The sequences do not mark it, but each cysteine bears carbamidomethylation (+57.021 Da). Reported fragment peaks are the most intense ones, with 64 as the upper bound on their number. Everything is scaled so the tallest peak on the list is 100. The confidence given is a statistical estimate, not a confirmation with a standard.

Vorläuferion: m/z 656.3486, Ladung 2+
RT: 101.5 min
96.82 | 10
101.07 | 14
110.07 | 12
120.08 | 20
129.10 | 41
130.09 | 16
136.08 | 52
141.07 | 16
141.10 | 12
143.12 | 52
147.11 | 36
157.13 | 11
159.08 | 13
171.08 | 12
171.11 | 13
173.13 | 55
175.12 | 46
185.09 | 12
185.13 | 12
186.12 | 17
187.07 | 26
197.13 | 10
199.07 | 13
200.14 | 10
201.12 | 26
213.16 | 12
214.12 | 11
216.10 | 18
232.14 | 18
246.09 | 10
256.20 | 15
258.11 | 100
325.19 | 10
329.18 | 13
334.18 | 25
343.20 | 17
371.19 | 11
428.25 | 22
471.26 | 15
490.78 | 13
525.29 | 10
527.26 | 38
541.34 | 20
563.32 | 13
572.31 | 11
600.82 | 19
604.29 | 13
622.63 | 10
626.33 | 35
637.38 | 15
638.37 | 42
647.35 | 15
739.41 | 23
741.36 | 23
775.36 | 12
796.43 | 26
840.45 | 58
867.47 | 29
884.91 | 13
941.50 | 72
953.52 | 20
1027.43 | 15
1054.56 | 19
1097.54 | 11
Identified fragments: y1 +K = 147.11, y4 +HQD = 527.26, y5 +V = 626.33, y6 +I = 739.41, y7 +T = 840.45, y8 +T = 941.50, y8²⁺ = 471.26, y10²⁺ +AL = 563.32, b2 +AD = 187.07, b3 +A = 258.11, b4 +L = 371.19, y1-H2O = 129.10, y1-NH3 = 130.09, a2 = 159.08, a4 = 343.20, imm. Q = 101.07, imm. H = 110.07
Peptide call: ADALTTIVHQDK (confidence 0.99)
Mods: none; Calculated mass: 1310.6830 Da; Mass error: -0.3 ppm; Intensity explained: 38%; Residues the ladder does not order: A1-D2, H9-D11

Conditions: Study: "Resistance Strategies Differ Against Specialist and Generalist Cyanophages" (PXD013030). Sample details: organism: Synechococcus; treatment: uninfected. The protease here was trypsin. Fragmentation by HCD; spectra measured on Q Exactive.